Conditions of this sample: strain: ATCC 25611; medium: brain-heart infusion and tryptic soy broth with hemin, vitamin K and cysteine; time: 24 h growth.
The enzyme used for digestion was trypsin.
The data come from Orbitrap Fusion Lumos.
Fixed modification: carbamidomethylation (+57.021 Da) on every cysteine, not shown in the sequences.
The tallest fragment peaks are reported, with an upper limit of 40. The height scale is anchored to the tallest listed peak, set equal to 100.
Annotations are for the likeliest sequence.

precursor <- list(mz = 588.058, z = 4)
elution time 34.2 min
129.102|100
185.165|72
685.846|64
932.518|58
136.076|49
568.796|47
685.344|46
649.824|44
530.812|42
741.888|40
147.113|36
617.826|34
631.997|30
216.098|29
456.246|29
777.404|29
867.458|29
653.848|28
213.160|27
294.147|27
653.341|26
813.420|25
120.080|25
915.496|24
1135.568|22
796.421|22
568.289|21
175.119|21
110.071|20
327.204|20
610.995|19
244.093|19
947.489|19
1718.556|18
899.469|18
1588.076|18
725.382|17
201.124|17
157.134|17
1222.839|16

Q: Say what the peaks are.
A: 147.11 [y1], 294.15 [y2], 1135.57 [y10], 568.29 [y10^2+], 649.82 [y11^2+], 685.34 [y12^2+], 741.89 [y13^2+], 777.40 [y14^2+], 947.49 [y18^2+], 632.00 [y18^3+], 213.16 [b2], 327.20 [b3], 456.25 [b4], 725.38 [b7], 796.42 [b8], 867.46 [b9], 129.10 [y1-H2O], 617.83 [y11-CH4SO^2+], 653.34 [y12-CH4SO^2+], 915.50 [y18-CH4SO^2+], 185.17 [a2], 216.10 [int(NE-CO)], 244.09 [int(NE)], 136.08 [Y immonium], 653.85 [y12-CH4SO^2+ iso1], 685.85 [y12^2+ iso1]

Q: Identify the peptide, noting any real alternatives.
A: IVNEPTAAALAYGIDKANKDM(ox)K [very high]